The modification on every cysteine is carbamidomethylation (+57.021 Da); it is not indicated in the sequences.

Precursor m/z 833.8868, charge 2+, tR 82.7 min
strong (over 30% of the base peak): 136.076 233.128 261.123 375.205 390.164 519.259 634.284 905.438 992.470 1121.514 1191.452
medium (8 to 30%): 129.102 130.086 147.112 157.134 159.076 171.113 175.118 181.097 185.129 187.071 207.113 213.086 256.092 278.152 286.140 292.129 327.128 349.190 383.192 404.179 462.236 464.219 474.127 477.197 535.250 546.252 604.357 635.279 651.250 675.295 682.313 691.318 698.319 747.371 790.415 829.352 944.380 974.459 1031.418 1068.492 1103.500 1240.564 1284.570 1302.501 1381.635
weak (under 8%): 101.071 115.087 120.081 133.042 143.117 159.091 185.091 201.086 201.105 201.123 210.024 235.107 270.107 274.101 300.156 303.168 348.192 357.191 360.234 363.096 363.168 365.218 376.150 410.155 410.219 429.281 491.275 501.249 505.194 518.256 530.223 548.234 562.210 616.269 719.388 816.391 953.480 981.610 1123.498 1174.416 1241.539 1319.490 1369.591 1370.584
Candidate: LGDPYESASIDGSPMK
Confidence: very high, 99%
Calculated mass: 1665.7556 Da
Precursor mass error: +2.1 ppm
Intensity explained: 57%
Cleavages seen: 13 of 15
Assignments:
y_1 147.112
y_2 278.152
y_3 375.205
y_4 462.236
y_5 519.259
y_6 634.284
y_7 747.371
y_9 905.438
y_10 992.470
y_11 1121.514
y_12 1284.570
y_13 1381.635
y_13(2+) 691.318
b_2 171.113
b_3 286.140
b_4 383.192
b_5 546.252
b_6 675.295
y_1-H2O 129.102
y_1-NH3 130.086
y_2-NH3 261.123
y_5-H2O 501.249
y_6-H2O 616.269
y_8-H2O 816.391
y_10-H2O 974.459
y_11-H2O 1103.500
y_13-H2O(2+) 682.313
a_2 143.117
internal SA 159.076
internal SP 185.091
internal SI 201.123
internal DP 213.086
internal GDP 270.107
internal DPY 376.150
internal PYE 390.164
internal PYES 477.197
internal DPYE 505.194
internal PYESA 548.234
imm. Y 136.076

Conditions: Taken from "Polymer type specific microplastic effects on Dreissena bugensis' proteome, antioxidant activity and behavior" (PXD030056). Taxon: Dreissena rostriformis bugensis. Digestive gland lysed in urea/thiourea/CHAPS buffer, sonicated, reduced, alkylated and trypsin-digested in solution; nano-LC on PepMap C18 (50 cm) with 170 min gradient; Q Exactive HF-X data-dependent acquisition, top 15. Recorded for this sample: material: digestive gland. Digested with trypsin. MS/MS acquired on Q Exactive HF-X.